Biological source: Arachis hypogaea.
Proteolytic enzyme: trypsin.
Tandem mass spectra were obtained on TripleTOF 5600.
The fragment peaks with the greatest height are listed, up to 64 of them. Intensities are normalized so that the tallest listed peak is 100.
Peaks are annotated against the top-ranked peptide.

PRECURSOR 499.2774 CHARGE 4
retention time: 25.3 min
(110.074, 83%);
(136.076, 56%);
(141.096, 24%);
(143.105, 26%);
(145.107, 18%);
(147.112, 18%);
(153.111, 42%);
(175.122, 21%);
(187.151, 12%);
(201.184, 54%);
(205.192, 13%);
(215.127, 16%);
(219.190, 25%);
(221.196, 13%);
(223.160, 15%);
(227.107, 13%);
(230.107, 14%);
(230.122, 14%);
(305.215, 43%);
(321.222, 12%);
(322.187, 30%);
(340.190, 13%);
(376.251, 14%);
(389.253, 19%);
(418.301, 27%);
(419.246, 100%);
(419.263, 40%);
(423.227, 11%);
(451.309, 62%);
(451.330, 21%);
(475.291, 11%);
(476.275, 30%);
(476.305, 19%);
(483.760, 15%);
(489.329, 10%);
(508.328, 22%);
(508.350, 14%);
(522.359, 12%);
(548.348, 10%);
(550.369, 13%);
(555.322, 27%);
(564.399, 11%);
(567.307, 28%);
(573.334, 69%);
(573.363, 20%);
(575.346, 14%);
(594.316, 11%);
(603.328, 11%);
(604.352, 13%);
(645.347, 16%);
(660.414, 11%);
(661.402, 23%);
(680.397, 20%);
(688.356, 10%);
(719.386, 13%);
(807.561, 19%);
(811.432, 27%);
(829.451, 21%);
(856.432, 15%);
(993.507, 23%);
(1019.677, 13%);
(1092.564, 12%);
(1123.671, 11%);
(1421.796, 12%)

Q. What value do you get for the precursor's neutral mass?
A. By the relation M = (m/z − 1.00728) × 4, M is 1993.080 Da.

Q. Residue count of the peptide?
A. Peptide length = 15 residues.

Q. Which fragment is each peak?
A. y1+ +R (175.122) | y3+ +TL (389.253) | y4+ +S (476.275) | y5+ +P (573.334) | y6+ +D (688.356) | b1+ +(+304.21)-N (419.263) | b3+ +PE (645.347) | b6++ +LAH (483.760) | b10+ (1421.796) | y5-H2O+ (555.322) | int. LAH (322.187) | imm(H) (110.074)

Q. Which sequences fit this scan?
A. (+304.21)-NPELAHILNDPSTLR
ID confidence: secure, 99%
Alternative assignments: nothing close

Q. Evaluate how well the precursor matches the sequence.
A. Referenced to the computed m/z of 499.2798, the error is -4.7 ppm.

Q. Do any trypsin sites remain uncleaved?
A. Zero missed sites.

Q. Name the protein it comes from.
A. Ubiquitin domain-containing protein (Ahy_A01g003876, A0A445EU36), residues 204 to 218; it is shared, with other genes numbering 2.

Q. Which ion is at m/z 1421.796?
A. The ion observed at m/z 1421.796 is b10+. It represents the first 10 residues (NPELAHILND), charge 1+.